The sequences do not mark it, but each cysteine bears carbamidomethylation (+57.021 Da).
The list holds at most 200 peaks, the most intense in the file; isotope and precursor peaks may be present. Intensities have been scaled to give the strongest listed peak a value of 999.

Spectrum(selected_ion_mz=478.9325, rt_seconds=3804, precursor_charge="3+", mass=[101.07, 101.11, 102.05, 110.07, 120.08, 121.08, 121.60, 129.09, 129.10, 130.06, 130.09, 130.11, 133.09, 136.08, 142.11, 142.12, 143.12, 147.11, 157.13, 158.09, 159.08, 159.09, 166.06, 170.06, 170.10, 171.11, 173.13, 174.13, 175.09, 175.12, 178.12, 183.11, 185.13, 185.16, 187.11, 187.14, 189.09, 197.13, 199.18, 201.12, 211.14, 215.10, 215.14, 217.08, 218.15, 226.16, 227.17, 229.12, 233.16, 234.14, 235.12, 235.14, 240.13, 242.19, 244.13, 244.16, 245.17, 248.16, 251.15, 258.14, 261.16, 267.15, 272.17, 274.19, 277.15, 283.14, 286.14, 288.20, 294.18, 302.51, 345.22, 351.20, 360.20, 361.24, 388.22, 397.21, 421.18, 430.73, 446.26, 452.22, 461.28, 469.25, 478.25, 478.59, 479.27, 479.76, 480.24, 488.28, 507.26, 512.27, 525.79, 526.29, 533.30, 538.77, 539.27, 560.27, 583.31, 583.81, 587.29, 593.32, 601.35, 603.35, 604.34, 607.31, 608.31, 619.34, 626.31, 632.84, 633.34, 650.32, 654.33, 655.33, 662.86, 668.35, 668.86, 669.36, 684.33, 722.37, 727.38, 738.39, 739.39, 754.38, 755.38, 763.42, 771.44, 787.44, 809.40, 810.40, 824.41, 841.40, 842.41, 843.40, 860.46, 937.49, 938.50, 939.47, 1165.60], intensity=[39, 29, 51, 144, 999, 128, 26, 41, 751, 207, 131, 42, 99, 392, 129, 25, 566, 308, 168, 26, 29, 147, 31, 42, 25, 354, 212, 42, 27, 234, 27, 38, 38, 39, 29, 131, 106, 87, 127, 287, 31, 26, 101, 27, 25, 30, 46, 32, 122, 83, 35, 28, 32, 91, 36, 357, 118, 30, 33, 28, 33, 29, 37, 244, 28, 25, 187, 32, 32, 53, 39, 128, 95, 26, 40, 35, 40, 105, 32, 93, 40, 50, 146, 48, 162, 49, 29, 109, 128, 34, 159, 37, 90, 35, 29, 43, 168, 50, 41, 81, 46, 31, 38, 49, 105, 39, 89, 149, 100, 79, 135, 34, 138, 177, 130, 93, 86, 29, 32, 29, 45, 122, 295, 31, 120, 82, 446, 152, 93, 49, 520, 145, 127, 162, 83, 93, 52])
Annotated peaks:
101.11 → immonium K
102.05 → immonium E
120.08 → immonium F
121.08 → immonium F M+1
129.10 → y1-H2O
130.09 → y1-NH3
130.11 → y1-H2O M+1
143.12 → a2
147.11 → y1
171.11 → b2
242.19 → a3
277.15 → y2-NH3
286.14 → internal AVD
294.18 → y2
351.20 → y3
469.25 → y8++
525.79 → y9++
526.29 → y9++ M+1
583.31 → y10++
583.81 → y10++ M+1
593.32 → y5
632.84 → y11++
633.34 → y11++ M+1
722.37 → y6
809.40 → y7
810.40 → y7 M+1
937.49 → y8
938.50 → y8 M+1
1165.60 → y10
Rank 1: VAVDLKSELEGFK
How sure: firm
Chemical formula: C65H107N15O21; Precursor error: -0.6 ppm; Matched intensity: 38%; Backbone bonds with an ion: 10 of 12; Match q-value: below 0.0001; Taxon: Nasonia vitripennis; Neutral mass: 1433.776 Da; Order not shown by the fragments: V1-A2, L9-E10

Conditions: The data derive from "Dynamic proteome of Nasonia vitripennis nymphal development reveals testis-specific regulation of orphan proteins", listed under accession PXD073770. organism=Nasonia vitripennis. The enzyme used for digestion was trypsin. Measured on Q Exactive HF.